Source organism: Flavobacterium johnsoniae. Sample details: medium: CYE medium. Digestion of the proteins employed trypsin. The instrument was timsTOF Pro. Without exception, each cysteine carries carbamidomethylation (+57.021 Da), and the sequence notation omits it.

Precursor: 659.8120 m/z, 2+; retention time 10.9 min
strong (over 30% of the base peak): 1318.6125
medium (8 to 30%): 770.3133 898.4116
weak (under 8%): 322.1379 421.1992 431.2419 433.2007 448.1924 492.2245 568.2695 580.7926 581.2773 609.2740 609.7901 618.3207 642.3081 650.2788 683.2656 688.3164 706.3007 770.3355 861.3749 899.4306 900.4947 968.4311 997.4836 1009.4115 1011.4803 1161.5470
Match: TGYVKSDEEYK
Confidence: fairly high, 90%
Close rivals: nothing close
Modified residues: none
Theoretical neutral mass: 1317.6089 Da
Mass error: +0.4 ppm
Share of listed intensity explained: 69%
Cleavages seen: 4 of 10
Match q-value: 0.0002
Neutral mass: 1317.609 Da
Fragment annotation: 1318.61 -> precursor | 898.41 -> y7 | 770.31 -> y6 | 322.14 -> b3 | 568.27 -> y4 | 618.32 -> b6-H2O | 997.48 -> y8